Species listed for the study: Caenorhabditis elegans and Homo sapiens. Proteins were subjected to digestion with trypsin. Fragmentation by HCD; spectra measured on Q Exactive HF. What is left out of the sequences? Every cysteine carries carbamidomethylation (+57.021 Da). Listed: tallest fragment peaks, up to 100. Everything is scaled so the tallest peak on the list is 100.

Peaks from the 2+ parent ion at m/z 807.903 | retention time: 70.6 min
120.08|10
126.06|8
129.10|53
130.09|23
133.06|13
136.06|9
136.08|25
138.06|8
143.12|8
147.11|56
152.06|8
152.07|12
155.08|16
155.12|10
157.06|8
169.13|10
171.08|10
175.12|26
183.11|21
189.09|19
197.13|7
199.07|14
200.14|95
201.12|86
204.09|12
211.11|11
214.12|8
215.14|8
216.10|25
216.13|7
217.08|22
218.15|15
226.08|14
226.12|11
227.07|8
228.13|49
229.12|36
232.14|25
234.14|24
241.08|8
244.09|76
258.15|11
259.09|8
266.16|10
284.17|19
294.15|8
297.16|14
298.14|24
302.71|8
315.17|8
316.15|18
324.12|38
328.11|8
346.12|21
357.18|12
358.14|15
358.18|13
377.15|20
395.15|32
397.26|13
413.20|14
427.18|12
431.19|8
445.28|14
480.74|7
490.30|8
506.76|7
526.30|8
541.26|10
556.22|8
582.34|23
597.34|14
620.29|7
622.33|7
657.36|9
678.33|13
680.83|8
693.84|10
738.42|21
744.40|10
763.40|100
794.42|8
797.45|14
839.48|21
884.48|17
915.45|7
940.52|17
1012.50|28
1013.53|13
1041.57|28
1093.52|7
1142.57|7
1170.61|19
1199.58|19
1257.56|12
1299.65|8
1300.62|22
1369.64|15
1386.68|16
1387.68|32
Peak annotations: 129.10 y1-H2O, 130.09 y1-NH3, 147.11 y1, 200.14 a2, 211.11 b2-NH3, 228.13 b2, 266.16 y2-H2O, 284.17 y2, 297.16 b3-H2O, 298.14 b3-NH3, 315.17 b3, 328.11 internal EES-H2O, 346.12 internal EES, 397.26 y3, 526.30 y4, 597.34 y5, 797.45 y7, 884.48 y8, 1013.53 y9, 1142.57 y10, 1199.58 y11, 1387.68 y13
Peptide call: NLSTGEESSLAELHK (confidence 99%)
Mods: none
Elemental formula: C67H111N19O27
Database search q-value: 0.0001
Species: Caenorhabditis elegans